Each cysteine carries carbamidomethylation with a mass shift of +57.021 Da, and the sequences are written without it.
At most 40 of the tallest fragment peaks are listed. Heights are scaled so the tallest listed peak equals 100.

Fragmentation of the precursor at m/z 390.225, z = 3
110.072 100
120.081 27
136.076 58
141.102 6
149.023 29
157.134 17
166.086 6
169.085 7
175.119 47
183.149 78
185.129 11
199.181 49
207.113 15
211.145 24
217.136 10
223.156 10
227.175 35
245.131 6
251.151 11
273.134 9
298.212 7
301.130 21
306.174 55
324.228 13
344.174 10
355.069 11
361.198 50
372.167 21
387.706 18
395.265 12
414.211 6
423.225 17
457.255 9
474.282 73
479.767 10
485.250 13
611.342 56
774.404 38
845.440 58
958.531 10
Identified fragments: 175.119 y1 +R | 361.198 y2 +W | 474.282 y3 +I | 611.342 y4 +H | 306.174 y4++ | 774.404 y5 +Y | 387.706 y5++ | 845.440 y6 +A | 423.225 y6++ | 958.531 y7 +L | 479.767 y7++ | 211.145 b2 +PL | 324.228 b3 +L | 395.265 b4 +A | 344.174 y2-NH3 | 457.255 y3-NH3 | 183.149 a2 | 157.134 internal-LA-CO | 185.129 internal-LA | 199.181 internal-LL-CO | 223.156 internal-HI-CO | 227.175 internal-LL | 251.151 internal-HI | 273.134 internal-YH-CO | 298.212 internal-LLA | 301.130 internal-YH | 372.167 internal-AYH | 414.211 internal-YHI | 485.250 internal-LAYH | 110.072 Imm-H | 136.076 Imm-Y
What it could be: {"PLLAYHIWR": "99%"}
Theoretical neutral mass: 1167.6553 Da; Matched intensity: 89%; Bond coverage: 7 of 8; Protein match: Protein cornichon homolog 1 (CNIH1, O95406); Organism: Homo sapiens; Measured neutral mass: 1167.653 Da; Order not fixed by the main ion series: P1-L2

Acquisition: Species: Homo sapiens. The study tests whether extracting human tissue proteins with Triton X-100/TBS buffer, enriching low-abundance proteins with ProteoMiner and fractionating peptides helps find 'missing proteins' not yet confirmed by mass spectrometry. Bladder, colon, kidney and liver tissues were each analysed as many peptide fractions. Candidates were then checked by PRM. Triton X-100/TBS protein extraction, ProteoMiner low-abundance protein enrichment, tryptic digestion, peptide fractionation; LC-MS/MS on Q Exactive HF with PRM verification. Experimental condition: material: colon tissue; method: LC-MS/MS, Q Exactive HF. Fragmentation was done with HCD.